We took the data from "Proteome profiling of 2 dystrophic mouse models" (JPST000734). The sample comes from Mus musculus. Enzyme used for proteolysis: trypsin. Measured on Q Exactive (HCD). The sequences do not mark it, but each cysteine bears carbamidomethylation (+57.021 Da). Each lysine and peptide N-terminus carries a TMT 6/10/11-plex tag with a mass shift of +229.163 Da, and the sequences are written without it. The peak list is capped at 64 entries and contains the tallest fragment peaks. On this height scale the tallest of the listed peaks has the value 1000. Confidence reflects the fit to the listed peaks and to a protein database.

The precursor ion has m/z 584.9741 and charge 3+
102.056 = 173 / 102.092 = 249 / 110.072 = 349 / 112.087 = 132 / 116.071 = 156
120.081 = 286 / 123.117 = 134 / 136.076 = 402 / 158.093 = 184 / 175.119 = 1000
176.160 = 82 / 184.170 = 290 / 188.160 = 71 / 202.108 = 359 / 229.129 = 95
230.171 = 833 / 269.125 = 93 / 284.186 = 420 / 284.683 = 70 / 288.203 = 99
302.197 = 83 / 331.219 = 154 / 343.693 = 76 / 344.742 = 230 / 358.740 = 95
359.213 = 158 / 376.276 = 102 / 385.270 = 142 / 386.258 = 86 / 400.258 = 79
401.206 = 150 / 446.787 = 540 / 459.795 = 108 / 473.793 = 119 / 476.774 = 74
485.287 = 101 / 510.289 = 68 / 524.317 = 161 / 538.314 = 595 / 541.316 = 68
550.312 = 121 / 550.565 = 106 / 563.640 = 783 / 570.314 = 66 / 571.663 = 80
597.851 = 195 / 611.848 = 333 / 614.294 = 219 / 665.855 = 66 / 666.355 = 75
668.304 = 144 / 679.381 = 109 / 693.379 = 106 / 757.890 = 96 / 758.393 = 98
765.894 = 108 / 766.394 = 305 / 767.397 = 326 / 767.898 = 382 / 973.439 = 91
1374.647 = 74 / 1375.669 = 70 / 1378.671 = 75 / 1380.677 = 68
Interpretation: EKM[Oxidation]FEFYER 0.98
Modifications: oxidation on M3
Elemental formula: C75[13C]8H123N15[15N]2O22S
Mass error: +2.6 ppm
Matched intensity: 36%
Bond coverage: 4 of 8
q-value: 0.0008
Protein match: NADH dehydrogenase [ubiquinone] iron-sulfur protein 2, mitochondrial (Ndufs2, Q91WD5)
Protein positions: 208-216
Organism: Mus musculus
Observed mass: 1751.900 Da
Stretches of unproven order: M3-E5, F6-E8
Fragment assignments: 102.056 = immonium E; 112.087 = immonium R-NH3; 120.081 = immonium F; 136.076 = immonium Y; 158.093 = y1-NH3+; 175.119 = y1+; 230.171 = tag ion; 331.219 = a1+; 358.740 = b2++; 359.213 = b1+; 563.640 = prec-CH4SO+++; 570.314 = b5++; 614.294 = y4+; 973.439 = y7-CH4SO+